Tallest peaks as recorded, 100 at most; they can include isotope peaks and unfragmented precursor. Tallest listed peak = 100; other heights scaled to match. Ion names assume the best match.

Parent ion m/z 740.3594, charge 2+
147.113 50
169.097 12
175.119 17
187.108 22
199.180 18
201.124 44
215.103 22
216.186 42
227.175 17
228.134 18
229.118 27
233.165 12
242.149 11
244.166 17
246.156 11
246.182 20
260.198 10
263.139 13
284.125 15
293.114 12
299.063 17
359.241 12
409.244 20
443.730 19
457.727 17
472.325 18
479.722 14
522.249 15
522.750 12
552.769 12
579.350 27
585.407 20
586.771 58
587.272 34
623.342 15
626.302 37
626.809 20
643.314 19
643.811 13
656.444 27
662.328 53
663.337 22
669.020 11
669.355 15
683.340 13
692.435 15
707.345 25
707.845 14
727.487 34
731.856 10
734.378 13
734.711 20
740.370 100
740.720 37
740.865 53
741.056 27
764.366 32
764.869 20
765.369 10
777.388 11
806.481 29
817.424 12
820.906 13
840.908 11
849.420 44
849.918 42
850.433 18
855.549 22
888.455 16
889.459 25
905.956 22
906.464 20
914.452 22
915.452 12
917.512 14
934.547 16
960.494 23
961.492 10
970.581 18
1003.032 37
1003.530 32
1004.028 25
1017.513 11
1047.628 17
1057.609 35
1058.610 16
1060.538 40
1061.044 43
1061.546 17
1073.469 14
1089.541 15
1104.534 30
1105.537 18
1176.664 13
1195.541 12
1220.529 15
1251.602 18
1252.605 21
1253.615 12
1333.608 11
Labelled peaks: 147.113: y1; 201.124: a2; 626.302: y10++; 1104.534: y9; 229.118: b2; 1252.605: y10 iso1; 626.809: y10++ iso1; 1105.537: y9 iso1; 1251.602: y10; 888.455: y7; 1220.529: b10; 623.342: y5; 1073.469: b9; 817.424: y6; 1253.615: y10 iso2; 552.769: y9++; 1017.513: y8; 1333.608: b11; 731.856: p-NH3++; 260.198: y2
Ranked matches:
* DLFSEAH(cam)SEFLK, probable, 90%
Modified residues: carbamidomethylation on H7
Formula: C67H98N16O22
Monoisotopic mass: 1478.7042 Da
Matched intensity: 18%
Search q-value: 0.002
Taxon: Bos taurus
Observed mass: 1478.704 Da

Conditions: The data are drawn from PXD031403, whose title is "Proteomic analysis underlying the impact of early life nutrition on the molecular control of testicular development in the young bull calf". Species: Bos taurus. Sample conditions: material: testes parenchyma. The protein sample was treated with trypsin for digestion. For these measurements the instrument was Q Exactive and fragmentation was done by HCD.